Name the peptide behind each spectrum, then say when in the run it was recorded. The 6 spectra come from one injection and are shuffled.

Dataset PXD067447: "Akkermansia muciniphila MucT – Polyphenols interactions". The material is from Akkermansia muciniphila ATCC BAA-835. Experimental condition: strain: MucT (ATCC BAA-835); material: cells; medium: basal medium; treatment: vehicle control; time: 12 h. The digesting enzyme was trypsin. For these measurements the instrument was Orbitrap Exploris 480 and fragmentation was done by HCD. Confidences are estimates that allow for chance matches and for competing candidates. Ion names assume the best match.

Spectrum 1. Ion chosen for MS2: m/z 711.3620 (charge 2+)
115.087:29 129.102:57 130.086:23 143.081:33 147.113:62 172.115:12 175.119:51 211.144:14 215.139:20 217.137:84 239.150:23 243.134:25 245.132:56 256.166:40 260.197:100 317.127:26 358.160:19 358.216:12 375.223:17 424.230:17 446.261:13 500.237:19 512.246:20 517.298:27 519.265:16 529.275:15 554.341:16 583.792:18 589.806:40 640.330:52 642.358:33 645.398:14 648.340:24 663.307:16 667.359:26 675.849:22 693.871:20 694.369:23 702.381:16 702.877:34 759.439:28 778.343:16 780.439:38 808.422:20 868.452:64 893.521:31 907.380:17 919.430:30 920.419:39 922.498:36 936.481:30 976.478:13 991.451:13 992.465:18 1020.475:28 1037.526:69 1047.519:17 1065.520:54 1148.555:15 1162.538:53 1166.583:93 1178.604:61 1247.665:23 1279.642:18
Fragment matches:
- y1, 147.113
- y2, 260.197
- y3, 375.223
- y4, 446.261
- y5, 517.298
- y6, 645.398
- y7, 759.439
- y8, 922.498
- y9, 1037.526
- y9 2+, 519.265
- y10, 1166.583
- y10 2+, 583.792
- y11, 1279.642
- y11 2+, 640.330
- y12 2+, 675.849
- b2, 143.081
- b3, 256.166
- b5, 500.237
- b6, 663.307
- b9, 976.478
- b10, 1047.519
- b11, 1162.538
- y1-H2O, 129.102
- y1-NH3, 130.086
- y10-H2O, 1148.555
- a2, 115.087
- int(LE-CO), 215.139
- int(LE), 243.134
- int(LED), 358.160
Matches:
1. AALEDYNKAADLK - 0.90
Recorded at 19.9 min

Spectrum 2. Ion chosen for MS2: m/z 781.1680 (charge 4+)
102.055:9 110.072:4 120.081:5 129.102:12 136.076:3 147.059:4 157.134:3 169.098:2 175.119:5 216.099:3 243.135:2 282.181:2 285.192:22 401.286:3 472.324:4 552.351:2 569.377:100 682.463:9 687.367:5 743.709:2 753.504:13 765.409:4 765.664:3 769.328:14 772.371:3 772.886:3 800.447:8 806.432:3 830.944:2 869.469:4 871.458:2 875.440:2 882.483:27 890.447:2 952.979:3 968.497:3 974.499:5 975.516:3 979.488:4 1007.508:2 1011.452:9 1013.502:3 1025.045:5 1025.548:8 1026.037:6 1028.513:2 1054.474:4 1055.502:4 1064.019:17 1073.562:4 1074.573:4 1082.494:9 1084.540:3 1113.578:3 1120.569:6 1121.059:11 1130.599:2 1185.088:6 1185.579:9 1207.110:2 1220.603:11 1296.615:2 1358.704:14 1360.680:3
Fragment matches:
- y1, 175.119
- y3, 401.286
- y4, 472.324
- y5, 569.377
- y5 2+, 285.192
- y6, 682.463
- y7, 753.504
- y16 2+, 882.483
- y19 2+, 1025.045
- y20 2+, 1074.573
- b7, 687.367
- b8, 800.447
- b9, 974.499
- b10, 1073.562
- b11, 1130.599
- b13, 1358.704
- b15 2+, 806.432
- b20 2+, 1064.019
- b21 2+, 1120.569
- b22 2+, 1185.088
- b23 2+, 1220.603
- y5-NH3, 552.351
- b11-NH3, 1113.578
- b20-NH3 2+, 1055.502
- int(PA), 169.098
- int(GSA), 216.099
- int(LE), 243.135
- int(AIP), 282.181
- immonium E, 102.055
- y19 2+ M+1, 1025.548
Matches:
1. IKETGSALC(pam)VGLDPRPGMDDLEAIPALLR - 0.90
Recorded at 42.3 min

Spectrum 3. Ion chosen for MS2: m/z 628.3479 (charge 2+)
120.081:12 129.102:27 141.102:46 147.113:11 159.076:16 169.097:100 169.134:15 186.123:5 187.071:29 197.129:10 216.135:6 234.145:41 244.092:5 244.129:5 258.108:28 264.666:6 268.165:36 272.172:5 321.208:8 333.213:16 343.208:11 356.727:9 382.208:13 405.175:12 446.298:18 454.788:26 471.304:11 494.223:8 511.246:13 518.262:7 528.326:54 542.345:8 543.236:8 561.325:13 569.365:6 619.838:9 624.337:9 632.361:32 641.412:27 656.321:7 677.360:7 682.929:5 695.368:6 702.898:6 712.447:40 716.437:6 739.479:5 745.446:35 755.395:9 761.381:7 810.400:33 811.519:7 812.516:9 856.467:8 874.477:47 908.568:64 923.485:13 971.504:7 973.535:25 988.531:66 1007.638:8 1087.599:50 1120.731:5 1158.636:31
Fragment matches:
- y1, 147.113
- y2, 234.145
- y3, 333.213
- y4, 446.298
- y5, 561.325
- y6, 632.361
- y7, 745.446
- y9, 988.531
- y10, 1087.599
- y11, 1158.636
- b2, 169.097
- b3, 268.165
- b4, 382.208
- b5, 511.246
- b6, 624.337
- b7, 695.368
- b8, 810.400
- b9, 923.485
- y1-H2O, 129.102
- y2-H2O, 216.135
- y9-NH3, 971.504
- b5-NH3, 494.223
- b7-H2O, 677.360
- a2, 141.102
- p-NH3 2+, 619.838
- int(AD-CO), 159.076
- int(AD), 187.071
- int(NE), 244.092
Matches:
1. PAVNELADIVSK - 0.99
Recorded at 39.1 min

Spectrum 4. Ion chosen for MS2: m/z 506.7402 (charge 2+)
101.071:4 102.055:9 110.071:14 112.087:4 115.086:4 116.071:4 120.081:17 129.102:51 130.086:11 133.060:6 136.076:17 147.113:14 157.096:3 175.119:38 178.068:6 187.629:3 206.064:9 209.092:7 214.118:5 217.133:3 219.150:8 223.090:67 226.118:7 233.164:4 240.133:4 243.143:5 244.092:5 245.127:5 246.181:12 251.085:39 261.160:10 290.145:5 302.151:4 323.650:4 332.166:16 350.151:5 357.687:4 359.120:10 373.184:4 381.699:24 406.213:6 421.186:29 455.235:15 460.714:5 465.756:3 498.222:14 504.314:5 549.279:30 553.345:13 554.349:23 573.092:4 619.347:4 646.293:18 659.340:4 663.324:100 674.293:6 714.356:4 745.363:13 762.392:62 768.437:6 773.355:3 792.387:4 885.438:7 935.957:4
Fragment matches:
- y1, 175.119
- y2, 290.145
- y3, 421.186
- y4, 549.279
- y5, 663.324
- y5 2+, 332.166
- y6, 762.392
- y6 2+, 381.699
- y7 2+, 455.235
- b2, 251.085
- b3, 350.151
- y5-NH3, 646.293
- y5-NH3 2+, 323.650
- y6-NH3, 745.363
- y6-NH3 2+, 373.184
- a2, 223.090
- p-NH3 2+, 498.222
- int(VN), 214.118
- immonium R-NH3, 112.087
- immonium F, 120.081
Matches:
1. CFVNKMDR - 0.99
Recorded at 18.5 min

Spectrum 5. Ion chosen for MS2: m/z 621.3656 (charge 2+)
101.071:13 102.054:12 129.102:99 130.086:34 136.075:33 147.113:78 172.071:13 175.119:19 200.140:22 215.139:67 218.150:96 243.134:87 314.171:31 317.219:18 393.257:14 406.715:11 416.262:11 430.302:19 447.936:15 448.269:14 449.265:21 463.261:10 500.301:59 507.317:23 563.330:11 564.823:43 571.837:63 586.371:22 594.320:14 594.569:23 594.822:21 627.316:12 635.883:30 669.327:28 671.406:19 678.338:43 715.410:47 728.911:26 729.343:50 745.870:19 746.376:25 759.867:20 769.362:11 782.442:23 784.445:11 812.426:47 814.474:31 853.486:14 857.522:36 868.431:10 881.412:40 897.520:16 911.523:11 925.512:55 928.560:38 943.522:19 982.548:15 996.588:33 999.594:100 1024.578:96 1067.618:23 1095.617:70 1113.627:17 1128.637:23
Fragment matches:
- y1, 147.113
- y2, 218.150
- y3, 317.219
- y4, 430.302
- y8, 857.522
- y9, 928.560
- y10, 999.594
- y10 2+, 500.301
- y11, 1128.637
- y11 2+, 564.823
- b2, 243.134
- b3, 314.171
- b8, 812.426
- b8 2+, 406.715
- b9, 925.512
- b9 2+, 463.261
- b10, 1024.578
- b11, 1095.617
- y1-H2O, 129.102
- y1-NH3, 130.086
- y2-H2O, 200.140
- y9-NH3, 911.523
- a2, 215.139
- a9, 897.520
- a10, 996.588
- a11, 1067.618
- immonium E, 102.054
Matches:
1. LEAAGVRDIVAK - 0.99
Recorded at 23.9 min

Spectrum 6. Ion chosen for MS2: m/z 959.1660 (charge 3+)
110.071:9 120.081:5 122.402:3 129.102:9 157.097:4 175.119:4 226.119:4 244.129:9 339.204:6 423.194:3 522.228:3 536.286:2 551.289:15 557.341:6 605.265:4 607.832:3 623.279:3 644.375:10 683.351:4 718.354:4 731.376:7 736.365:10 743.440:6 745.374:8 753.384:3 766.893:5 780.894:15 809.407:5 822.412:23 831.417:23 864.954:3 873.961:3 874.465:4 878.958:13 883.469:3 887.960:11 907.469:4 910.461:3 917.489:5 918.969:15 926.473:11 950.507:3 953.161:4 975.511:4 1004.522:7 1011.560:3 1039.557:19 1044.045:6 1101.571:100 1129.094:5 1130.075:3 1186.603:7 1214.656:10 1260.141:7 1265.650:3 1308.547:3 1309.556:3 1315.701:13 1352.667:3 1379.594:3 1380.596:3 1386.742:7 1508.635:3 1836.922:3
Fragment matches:
- y1, 175.119
- y5, 557.341
- y6, 644.375
- y7, 743.440
- y8, 917.489
- y9, 1004.522
- y10, 1101.571
- y10 2+, 551.289
- y11, 1214.656
- y11 2+, 607.832
- y12, 1315.701
- y13, 1386.742
- y17, 1836.922
- y17 2+, 918.969
- y18 2+, 975.511
- y19 2+, 1044.045
- y21 2+, 1129.094
- y22 2+, 1186.603
- y23 2+, 1260.141
- b2, 157.097
- b3, 244.129
- b9, 926.473
- b10, 1039.557
- b12, 1265.650
- b14 2+, 745.374
- b15 2+, 780.894
- b16 2+, 831.417
- b17 2+, 887.960
- y17-NH3 2+, 910.461
- b3-H2O, 226.119
- b4-H2O, 339.204
- b14-H2O 2+, 736.365
- b16-H2O 2+, 822.412
- b17-H2O 2+, 878.958
- a2, 129.102
- a10, 1011.560
- p-H2O 3+, 953.161
- int(PESHA), 522.228
- int(PESHAT), 623.279
- immonium H, 110.071
- immonium F, 120.081
Matches:
1. GVSLFDGLHIPESHATLPSC(pam)VSPATIR - 0.90
Recorded at 36.6 min